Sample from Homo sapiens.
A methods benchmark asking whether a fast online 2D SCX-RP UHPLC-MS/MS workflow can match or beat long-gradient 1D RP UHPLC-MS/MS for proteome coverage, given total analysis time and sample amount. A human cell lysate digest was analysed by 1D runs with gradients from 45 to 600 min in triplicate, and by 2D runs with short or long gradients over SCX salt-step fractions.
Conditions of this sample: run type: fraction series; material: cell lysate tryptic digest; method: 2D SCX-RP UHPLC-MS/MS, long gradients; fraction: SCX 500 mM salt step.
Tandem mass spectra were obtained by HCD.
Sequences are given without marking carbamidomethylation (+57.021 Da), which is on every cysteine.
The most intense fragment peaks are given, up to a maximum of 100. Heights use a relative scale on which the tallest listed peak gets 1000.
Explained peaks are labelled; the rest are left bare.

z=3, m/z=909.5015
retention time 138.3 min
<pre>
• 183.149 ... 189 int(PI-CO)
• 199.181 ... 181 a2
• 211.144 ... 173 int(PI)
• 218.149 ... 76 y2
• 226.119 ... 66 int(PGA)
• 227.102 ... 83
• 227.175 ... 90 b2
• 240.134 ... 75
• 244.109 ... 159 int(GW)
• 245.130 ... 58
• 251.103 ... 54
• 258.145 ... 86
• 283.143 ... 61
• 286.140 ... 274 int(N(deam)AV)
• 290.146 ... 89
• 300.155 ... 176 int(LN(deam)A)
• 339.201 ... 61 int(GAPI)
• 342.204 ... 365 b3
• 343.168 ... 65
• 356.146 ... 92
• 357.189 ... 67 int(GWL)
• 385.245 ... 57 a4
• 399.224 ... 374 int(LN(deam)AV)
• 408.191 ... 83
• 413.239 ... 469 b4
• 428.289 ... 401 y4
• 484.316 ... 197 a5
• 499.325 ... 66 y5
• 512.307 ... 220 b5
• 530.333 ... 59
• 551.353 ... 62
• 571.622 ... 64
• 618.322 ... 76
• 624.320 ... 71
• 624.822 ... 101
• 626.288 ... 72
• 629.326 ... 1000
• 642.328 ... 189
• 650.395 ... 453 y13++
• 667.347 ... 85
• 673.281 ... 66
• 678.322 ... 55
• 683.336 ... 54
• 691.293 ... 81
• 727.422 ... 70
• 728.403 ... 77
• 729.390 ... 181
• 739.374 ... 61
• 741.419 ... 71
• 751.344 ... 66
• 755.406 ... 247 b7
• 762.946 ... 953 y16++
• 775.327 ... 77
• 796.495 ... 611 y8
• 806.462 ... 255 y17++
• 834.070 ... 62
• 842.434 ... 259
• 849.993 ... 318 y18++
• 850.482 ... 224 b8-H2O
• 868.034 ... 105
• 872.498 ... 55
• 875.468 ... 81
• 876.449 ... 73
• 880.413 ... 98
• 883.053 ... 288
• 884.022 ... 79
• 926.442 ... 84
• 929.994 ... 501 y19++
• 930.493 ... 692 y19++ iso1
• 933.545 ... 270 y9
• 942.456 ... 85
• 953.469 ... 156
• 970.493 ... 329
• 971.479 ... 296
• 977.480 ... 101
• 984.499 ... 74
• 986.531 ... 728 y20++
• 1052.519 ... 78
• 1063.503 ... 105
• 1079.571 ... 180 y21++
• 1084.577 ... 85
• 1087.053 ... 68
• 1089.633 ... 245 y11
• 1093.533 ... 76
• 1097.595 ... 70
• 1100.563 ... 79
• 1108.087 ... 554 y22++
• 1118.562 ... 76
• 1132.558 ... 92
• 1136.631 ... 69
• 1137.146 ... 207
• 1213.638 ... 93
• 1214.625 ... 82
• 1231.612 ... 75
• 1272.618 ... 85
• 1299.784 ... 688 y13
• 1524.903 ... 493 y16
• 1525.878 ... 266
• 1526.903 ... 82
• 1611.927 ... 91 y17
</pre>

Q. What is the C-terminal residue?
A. Lysine [K].

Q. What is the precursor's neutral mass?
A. Neutral mass: 2725.483 Da; formula: (m/z − 1.00728) × 3.

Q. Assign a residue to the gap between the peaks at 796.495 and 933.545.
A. The separation is 137.050, consistent with histidine (H) at residue mass 137.059.

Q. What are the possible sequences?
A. LLN(deam)AVGWLCSSPGAPIGVHPSLAPLAK
Probability: 0.99

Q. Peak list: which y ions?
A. y2, y4, y5, y8, y9, y11, y13, y16, y17, y18, y19, y20, y21 and y22.